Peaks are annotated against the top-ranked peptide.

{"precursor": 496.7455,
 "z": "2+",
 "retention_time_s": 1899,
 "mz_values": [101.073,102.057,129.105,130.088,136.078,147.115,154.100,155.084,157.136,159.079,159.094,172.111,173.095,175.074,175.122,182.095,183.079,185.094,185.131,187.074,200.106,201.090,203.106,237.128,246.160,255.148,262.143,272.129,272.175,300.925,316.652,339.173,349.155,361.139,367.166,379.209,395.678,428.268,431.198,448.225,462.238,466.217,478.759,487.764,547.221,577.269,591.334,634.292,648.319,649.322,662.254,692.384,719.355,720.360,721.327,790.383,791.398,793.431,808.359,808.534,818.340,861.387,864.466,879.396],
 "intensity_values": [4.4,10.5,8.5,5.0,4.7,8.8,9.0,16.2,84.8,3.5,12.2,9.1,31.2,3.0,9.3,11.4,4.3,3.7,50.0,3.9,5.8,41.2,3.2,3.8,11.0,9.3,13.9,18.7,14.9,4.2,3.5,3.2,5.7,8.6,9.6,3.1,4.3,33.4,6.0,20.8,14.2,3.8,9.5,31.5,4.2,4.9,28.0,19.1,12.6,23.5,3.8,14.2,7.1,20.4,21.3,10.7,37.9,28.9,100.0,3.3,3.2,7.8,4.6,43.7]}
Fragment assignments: 147.12 = y1, 262.14 = y2, 448.23 = y3, 577.27 = y4, 634.29 = y5, 721.33 = y6, 808.36 = y7, 879.40 = y8, 185.13 = b2, 129.11 = y1-H2O, 130.09 = y1-NH3, 431.20 = y3-NH3, 395.68 = y7-H2O++, 861.39 = y8-H2O, 157.14 = a2, 159.08 = internal AS, 175.07 = internal SS, 187.07 = internal GE, 361.14 = internal SSGE, 102.06 = immonium E, 159.09 = immonium W
Best hit: LASSGEWDK [0.99]
Chemical formula: C43H65N11O16; Theoretical neutral mass: 991.4611 Da; Intensity explained: 45%; Cleavages seen: 8 of 8; Protein: Mannose-6-phosphate isomerase (manA, A0A1D2LZA3); Protein's organism: Brochothrix thermosphacta; Order not fixed by the main ion series: none
Probable second peptide in the scan: QATTYGVPR [z=2] - 175.12 = y1, 200.11 = b2, 272.18 = y2, 428.27 = y4, 591.33 = y5, 692.38 = y6, 793.43 = y7, 864.47 = y8

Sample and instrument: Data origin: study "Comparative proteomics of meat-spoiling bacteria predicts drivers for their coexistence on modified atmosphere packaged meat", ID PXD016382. Experimental condition: material: bacterial cells; medium: meat simulation medium; time: exponential growth phase. Proteins were proteolysed with trypsin. The measurements used Q Exactive HF-X as the mass spectrometer and HCD for fragmentation.